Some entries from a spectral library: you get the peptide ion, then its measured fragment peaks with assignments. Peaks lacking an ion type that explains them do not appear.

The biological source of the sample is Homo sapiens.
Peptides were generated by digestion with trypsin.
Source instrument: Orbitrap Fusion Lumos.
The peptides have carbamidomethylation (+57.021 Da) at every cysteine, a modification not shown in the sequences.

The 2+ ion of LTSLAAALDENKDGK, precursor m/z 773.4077
173.128 112 SL-CO internal
187.144 159 a2
197.128 107 b2-H2O
201.123 73 SL internal
204.134 168 y2
215.138 228 b2
272.161 128 SLA internal
284.160 524 b3-H2O
302.170 131 b3
319.161 106 y3
373.209 135 TSLA internal
387.260 87 a4
397.244 126 b4-H2O
415.254 59 b4
447.255 88 y4
458.298 65 a5
468.281 77 b5-H2O
486.295 69 b5
539.319 99 b6-H2O
557.330 66 b6
561.300 148 y5
566.286 101 y11^2
610.355 48 b7-H2O
622.825 56 y12^2
628.366 51 b7
666.345 130 y13^2
672.330 50 y6-H2O
690.342 225 y6
716.866 90 y14^2
764.893 68 parent-NH3^2
805.368 414 y7
918.452 551 y8
971.478 72 y9-H2O
972.469 58 y9-NH3
989.489 685 y9
1042.512 88 y10-H2O
1060.526 999 y10
1114.544 75 y11-NH3
1131.563 806 y11
1244.638 117 y12
1331.678 223 y13
1342.688 97 b13
How sure: 99%

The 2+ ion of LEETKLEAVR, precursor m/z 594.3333
175.119 361 y1
215.139 787 a2
230.150 127 TK internal
243.134 837 b2
259.094 52 EE internal
345.227 169 y3
372.178 234 b3
408.752 214 y7^2
464.269 479 y8-H2O^2
473.274 321 y8^2
474.269 392 y4
528.791 294 y9-H2O^2
537.796 389 y9^2
583.315 84 b5-H2O
585.332 178 parent-H2O^2
587.354 823 y5
601.324 55 b5
715.450 567 y6
816.499 709 y7
945.543 999 y8
1074.588 189 y9
How sure: 99%

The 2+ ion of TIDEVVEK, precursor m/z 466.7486
102.054 33 immonium E
129.102 119 y1-H2O
130.086 46 y1-NH3
147.112 99 y1
187.144 999 a2
215.138 72 b2
258.145 80 y2-H2O
276.156 76 y2
344.146 229 DEV internal
375.223 134 y3
443.214 73 DEVV internal
474.294 72 y4
603.336 39 y5
718.364 547 y6
831.441 35 y7
How sure: 99%

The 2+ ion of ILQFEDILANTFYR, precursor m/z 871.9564
175.119 193 y1
199.180 575 a2
227.174 310 b2
242.151 243 LQ internal
245.077 140 ED internal
338.181 160 y2
355.235 261 b3
700.335 315 y5
771.377 999 y6
884.461 868 y7
997.538 616 y8
1112.573 771 y9
1241.611 876 y10
1388.675 886 y11
1499.718 243 y12-NH3
1516.762 195 y12
How sure: 99%